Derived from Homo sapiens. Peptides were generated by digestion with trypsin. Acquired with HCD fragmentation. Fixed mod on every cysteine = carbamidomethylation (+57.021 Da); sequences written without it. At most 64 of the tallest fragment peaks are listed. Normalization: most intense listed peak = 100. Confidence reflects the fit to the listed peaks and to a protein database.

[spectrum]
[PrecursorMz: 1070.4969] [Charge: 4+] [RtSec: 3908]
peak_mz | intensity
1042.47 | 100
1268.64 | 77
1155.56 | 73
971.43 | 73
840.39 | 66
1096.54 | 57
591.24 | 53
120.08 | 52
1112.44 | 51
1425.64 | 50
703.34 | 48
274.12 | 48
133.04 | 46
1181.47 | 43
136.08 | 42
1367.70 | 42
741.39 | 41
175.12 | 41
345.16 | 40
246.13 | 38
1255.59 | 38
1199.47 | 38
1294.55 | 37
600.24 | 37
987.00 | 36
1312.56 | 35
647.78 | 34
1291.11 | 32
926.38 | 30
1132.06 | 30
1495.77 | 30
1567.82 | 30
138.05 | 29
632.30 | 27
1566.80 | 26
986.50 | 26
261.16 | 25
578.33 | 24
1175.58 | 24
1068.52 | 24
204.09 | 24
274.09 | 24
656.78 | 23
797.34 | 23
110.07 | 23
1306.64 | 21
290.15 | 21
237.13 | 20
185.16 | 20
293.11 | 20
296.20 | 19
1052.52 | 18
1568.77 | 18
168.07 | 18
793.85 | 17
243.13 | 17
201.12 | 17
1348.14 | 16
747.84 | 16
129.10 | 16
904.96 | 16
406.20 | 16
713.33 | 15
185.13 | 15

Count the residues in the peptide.
A total of 38 residues.

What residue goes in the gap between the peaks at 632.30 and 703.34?
The spacing of 71.04 matches alanine (A), whose residue mass is 71.04.

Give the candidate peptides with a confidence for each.
SVNEHTEEGESLLCLACSAGYYELAQVLLAMHANVEDR - almost certain

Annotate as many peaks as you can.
{"y1": 175.12, "y2": 290.15, "y5": 632.30, "y6": 703.34, "y7": 840.39, "y8": 971.43, "y9": 1042.47, "y10": 1155.56, "y11": 1268.64, "y12": 1367.70, "y13": 1495.77, "y14": 1566.80, "y16++": 904.96, "y17++": 986.50, "y19++": 1096.54, "y20++": 1132.06, "y21++": 1175.58, "y22++": 1255.59, "y23++": 1291.11, "b7": 797.34, "b8": 926.38, "b10": 1112.44, "b11": 1199.47, "b11++": 600.24, "b12": 1312.56, "b12++": 656.78, "b13": 1425.64, "b13++": 713.33, "b11-H2O": 1181.47, "b11-H2O++": 591.24, "b12-H2O": 1294.55, "b12-H2O++": 647.78, "int LA": 185.13, "int SL": 201.12, "int EL": 243.13, "int LC-CO": 246.13, "int LC": 274.12, "int YE": 293.11, "int CLA": 345.16, "int YEL": 406.20, "imm H": 110.07, "imm C(cam)": 133.04, "imm Y": 136.08, "y17++ isotope": 987.00, "y14 isotope": 1567.82}

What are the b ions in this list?
b7, b8, b10, b11, b12 and b13.

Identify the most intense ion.
The signal at m/z 1042.47 corresponds to y9, namely the last 9 residues (AMHANVEDR), charge 1+.